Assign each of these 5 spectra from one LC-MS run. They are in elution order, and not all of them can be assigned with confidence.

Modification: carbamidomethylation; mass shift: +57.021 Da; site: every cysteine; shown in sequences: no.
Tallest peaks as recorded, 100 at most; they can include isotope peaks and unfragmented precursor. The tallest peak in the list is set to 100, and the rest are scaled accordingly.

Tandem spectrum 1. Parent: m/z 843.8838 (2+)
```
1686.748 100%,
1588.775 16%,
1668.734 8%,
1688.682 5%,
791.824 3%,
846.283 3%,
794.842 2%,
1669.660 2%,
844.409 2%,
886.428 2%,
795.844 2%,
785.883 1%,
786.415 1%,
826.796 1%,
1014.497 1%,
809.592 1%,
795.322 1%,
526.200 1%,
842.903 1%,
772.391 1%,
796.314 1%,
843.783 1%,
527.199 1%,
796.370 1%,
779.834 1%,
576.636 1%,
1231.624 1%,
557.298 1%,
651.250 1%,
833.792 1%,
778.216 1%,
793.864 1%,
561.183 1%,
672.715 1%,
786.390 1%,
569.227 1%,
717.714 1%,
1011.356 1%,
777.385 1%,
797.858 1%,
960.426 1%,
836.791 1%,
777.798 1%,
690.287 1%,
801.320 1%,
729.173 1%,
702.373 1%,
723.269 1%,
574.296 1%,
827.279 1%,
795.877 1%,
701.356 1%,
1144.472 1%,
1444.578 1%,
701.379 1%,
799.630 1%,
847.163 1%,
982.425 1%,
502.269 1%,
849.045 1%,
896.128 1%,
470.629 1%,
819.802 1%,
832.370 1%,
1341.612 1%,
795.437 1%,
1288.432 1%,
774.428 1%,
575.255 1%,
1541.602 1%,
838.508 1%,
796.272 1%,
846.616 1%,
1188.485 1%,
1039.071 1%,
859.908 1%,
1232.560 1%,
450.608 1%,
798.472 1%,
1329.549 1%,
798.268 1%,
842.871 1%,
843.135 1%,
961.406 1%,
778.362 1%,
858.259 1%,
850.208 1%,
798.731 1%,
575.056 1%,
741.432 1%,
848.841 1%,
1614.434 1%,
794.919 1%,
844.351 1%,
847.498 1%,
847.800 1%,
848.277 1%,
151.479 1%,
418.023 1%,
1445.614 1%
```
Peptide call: KTES[Phospho]FQNAQAGSNPK
Conf.: weak
Competing matches: KT[Phospho]ESFQNAQAGSNPK - very weak
These differ only in where the modification sits.
Organism: Homo sapiens
Explained peaks (top candidate): 502.269: y5; 526.200: b4; 701.356: y7; 772.391: y8; 779.834: y14++; 801.320: b6; 886.428: y9; 1014.497: y10; 1329.549: b12; 1541.602: y14-NH3; 1686.748: precursor

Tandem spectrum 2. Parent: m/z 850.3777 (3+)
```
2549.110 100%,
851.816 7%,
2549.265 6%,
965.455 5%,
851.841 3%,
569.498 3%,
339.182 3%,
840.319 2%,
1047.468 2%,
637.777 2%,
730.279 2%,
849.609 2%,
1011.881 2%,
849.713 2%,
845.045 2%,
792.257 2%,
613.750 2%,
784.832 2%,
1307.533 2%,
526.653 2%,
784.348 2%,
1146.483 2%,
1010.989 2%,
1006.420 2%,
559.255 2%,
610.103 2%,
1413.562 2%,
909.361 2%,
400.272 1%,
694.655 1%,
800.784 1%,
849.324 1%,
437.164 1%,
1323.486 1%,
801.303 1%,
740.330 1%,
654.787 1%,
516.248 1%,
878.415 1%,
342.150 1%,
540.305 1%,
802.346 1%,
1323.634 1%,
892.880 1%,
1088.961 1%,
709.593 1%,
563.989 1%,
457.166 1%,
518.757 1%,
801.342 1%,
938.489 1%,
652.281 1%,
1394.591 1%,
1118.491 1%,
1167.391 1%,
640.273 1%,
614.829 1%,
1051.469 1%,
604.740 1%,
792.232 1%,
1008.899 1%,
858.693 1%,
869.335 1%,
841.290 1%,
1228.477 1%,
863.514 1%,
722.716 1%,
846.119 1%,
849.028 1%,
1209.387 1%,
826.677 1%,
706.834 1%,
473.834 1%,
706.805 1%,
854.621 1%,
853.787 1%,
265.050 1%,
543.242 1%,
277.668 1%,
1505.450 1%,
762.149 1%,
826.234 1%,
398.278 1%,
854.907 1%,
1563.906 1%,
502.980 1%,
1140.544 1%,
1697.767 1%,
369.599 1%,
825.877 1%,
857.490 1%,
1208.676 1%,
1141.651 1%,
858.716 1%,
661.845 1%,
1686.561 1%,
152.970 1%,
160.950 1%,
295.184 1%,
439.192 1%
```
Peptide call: RTGGPAY[Phospho]GPSSDVSTASETESEKR
Conf.: weak
Explained peaks: 518.757: y9++; 604.740: b12-H2O++; 613.750: b12++; 706.805: b14++; 878.415: y7; 965.455: y8; 1006.420: b10-H2O; 1146.483: y22++; 1307.533: b13-H2O; 1323.634: y12; 1394.591: b14-H2O; 2549.110: precursor

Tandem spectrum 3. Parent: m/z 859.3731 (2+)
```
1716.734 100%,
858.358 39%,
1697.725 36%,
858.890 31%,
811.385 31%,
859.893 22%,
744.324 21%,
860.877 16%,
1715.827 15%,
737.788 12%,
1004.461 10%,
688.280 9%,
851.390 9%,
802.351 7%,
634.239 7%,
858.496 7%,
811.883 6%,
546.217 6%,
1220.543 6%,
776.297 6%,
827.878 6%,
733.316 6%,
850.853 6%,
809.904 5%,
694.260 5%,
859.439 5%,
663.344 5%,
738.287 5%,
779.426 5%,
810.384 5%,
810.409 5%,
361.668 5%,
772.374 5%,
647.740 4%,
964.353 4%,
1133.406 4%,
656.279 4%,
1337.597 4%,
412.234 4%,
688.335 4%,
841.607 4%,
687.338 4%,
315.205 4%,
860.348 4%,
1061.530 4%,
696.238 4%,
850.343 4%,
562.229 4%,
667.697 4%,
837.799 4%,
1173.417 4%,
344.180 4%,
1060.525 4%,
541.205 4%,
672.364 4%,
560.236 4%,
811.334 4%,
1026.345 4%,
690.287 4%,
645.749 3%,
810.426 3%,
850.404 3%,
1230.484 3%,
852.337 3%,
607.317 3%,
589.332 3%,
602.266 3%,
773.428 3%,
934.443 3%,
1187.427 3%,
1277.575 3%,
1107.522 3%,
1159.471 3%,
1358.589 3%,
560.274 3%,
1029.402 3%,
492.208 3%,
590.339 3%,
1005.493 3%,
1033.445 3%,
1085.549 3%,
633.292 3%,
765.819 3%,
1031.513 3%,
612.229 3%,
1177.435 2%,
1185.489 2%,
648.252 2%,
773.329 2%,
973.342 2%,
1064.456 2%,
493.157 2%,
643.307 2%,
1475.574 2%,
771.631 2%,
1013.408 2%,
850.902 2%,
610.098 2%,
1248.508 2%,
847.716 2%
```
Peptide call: TEIM[Oxidation]S[Phospho]PLYQDEAPK
Conf.: strong
Calculated monoisotopic mass: 1716.7318 Da
Organism: Homo sapiens
Explained peaks: 315.205: y3; 344.180: b3; 560.236: b5-H3PO4; 687.338: y6; 744.324: y12++; 810.384: precursor-H3PO4++; 850.343: b7-H2O; 850.404: y7; 850.853: precursor-NH3++; 1013.408: b8-H2O; 1060.525: y9; 1061.530: y9 isotope; 1159.471: b9

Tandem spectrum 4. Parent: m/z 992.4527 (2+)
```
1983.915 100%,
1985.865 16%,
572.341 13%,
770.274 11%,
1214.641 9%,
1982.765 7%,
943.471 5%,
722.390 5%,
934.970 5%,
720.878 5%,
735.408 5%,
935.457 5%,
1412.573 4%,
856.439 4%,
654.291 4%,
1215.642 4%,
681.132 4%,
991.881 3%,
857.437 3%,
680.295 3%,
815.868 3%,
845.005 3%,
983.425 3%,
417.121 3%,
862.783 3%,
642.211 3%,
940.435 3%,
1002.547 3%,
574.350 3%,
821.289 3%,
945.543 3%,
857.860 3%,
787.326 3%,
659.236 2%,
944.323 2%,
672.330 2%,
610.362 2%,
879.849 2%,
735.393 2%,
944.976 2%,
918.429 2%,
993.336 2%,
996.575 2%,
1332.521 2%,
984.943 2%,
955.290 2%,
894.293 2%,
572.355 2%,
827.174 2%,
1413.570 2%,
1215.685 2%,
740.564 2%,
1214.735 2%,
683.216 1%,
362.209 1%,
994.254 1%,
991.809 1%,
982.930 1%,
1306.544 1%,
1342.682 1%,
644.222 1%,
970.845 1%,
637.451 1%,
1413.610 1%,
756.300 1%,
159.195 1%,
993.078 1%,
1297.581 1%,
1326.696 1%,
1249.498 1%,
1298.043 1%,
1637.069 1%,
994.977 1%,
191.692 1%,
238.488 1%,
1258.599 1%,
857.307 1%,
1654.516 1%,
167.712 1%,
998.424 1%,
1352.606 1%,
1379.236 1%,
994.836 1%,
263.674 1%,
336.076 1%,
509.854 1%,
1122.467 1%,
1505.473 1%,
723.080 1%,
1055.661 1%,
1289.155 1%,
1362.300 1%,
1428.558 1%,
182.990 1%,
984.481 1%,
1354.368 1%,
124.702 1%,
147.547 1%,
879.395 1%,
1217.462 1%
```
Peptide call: SSSGS[Phospho]GVQPDGPLYPLSAGK
Conf.: weak
Competing matches: SSS[Phospho]GSGVQPDGPLYPLSAGK - very weak; S[Phospho]SSGSGVQPDGPLYPLSAGK - very weak
These differ only in where the modification sits.
Organism: Homo sapiens
Explained peaks (top candidate): 362.209: y4; 572.341: y6; 642.211: b7; 735.408: y7; 770.274: b8; 856.439: y18-H3PO4++; 940.435: y19-NH3++; 943.471: precursor-H3PO4++; 945.543: y9; 1002.547: y10; 1214.641: y12; 1215.642: y12 isotope; 1249.498: b13; 1342.682: y13; 1412.573: b14; 1413.570: b14 isotope; 1983.915: precursor

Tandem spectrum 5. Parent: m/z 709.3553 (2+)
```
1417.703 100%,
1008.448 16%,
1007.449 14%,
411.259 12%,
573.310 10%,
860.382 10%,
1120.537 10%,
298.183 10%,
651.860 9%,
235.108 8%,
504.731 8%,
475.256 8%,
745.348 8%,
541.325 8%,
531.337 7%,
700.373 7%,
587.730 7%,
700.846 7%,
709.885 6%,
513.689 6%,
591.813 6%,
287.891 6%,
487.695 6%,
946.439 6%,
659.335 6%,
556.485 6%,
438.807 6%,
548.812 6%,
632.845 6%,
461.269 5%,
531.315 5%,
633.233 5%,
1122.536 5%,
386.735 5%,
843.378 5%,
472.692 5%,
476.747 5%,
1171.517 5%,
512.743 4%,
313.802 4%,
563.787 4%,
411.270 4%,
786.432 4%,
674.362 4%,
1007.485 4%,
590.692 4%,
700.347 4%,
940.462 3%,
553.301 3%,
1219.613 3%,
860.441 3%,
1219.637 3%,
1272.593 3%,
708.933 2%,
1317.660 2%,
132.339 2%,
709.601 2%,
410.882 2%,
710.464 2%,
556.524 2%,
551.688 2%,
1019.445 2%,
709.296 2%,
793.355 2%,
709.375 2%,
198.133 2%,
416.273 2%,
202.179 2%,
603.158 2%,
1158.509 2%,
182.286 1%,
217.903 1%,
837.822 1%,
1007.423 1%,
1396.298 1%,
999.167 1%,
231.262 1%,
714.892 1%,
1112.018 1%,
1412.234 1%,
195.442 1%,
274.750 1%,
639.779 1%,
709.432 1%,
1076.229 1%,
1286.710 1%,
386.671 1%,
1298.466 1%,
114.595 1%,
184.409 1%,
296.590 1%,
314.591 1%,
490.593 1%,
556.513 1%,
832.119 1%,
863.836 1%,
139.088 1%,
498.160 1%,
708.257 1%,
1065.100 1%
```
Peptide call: TPVLFDIY[Phospho]EIK
Conf.: very strong
Calculated monoisotopic mass: 1416.6942 Da
Organism: Homo sapiens
Explained peaks: 411.259: b4; 700.347: precursor-H2O++; 700.846: precursor-NH3++; 745.348: y5; 786.432: b7; 860.382: y6; 1007.449: y7; 1008.448: y7 isotope; 1120.537: y8; 1158.509: b9; 1219.613: y9; 1417.703: precursor

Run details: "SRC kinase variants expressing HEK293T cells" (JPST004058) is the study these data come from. Taxonomy: Homo sapiens. Lysate digested with EasyPep Mini kit; phosphopeptides enriched with High-Select TiO2 kit; LC-MS/MS. enzyme=trypsin.